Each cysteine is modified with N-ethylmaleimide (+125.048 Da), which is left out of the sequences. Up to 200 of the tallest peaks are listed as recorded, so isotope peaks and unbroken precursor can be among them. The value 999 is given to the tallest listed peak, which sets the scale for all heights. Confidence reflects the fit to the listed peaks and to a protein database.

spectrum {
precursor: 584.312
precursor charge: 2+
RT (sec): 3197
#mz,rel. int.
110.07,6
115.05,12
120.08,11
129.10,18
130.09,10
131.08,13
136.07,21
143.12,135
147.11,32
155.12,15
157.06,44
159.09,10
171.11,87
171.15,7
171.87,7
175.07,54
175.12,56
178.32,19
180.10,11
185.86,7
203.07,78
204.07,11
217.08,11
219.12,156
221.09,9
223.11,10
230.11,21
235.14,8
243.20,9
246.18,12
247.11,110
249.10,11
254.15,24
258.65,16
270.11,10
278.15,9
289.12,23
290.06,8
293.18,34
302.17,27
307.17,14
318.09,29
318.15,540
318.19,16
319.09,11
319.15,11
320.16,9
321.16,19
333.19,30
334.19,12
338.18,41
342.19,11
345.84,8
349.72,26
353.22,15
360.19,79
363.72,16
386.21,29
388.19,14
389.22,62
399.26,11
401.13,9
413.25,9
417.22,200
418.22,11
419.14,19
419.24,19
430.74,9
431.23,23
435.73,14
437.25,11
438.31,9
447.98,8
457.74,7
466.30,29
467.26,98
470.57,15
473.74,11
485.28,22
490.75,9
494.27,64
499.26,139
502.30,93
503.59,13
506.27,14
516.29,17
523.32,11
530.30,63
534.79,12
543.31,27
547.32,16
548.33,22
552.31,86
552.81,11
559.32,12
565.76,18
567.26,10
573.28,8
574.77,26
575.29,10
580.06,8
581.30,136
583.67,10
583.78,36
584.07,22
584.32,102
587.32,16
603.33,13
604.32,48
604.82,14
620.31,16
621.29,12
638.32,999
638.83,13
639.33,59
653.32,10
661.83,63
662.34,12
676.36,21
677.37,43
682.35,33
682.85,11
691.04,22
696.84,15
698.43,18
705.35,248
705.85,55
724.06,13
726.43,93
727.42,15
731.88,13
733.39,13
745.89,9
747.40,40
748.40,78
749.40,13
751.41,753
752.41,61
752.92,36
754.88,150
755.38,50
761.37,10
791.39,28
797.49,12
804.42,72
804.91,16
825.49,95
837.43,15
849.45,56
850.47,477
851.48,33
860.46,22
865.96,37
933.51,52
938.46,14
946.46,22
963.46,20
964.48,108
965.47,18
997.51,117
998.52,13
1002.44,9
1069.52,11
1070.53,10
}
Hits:
* GIM[Oxidation]VLGSGVYR (confident, 99%)
Mods: oxidation on M3 | Calculated monoisotopic mass: 1166.6118 Da | Share of listed intensity explained: 62% | Bonds covered: 9 of 10 | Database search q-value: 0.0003
Identified fragments: 175.12 y1 | 338.18 y2 | 437.25 y3 | 494.27 y4 | 581.30 y5 | 638.32 y6 | 751.41 y7 | 850.47 y8 | 997.51 y9 | 499.26 y9²⁺ | 171.11 b2 | 318.15 b3 | 417.22 b4 | 530.30 b5 | 587.32 b6 | 321.16 y2-NH3 | 419.24 y3-H2O | 620.31 y6-H2O | 621.29 y6-NH3 | 733.39 y7-H2O | 933.51 y9-CH4SO | 467.26 y9-CH4SO²⁺ | 490.75 y9-NH3²⁺ | 254.15 b3-CH4SO | 353.22 b4-CH4SO | 466.30 b5-CH4SO | 523.32 b6-CH4SO | 143.12 a2 | 389.22 a4 | 502.30 a5 | 559.32 a6 | 552.31 precursor-CH4SO²⁺ | 219.12 internal M[Oxidation]V-CO | 247.11 internal M[Oxidation]V | 320.16 internal GVY | 360.19 internal IM[Oxidation]V | 136.07 immonium Y | 319.15 b3 13C | 418.22 b4 13C | 552.81 precursor-CH4SO²⁺ 13C | 639.33 y6 13C | 752.41 y7 13C | 851.48 y8 13C | 998.52 y9 13C

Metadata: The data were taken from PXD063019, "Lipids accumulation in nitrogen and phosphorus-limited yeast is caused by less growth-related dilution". Species in the dataset: Yarrowia lipolytica and Rhodotorula toruloides. Sample conditions: strain: IFO0880; material: cells; method: label-free data-dependent acquisition, Orbitrap Fusion Lumos. Digestion of the proteins employed trypsin. The fragmentation method was HCD.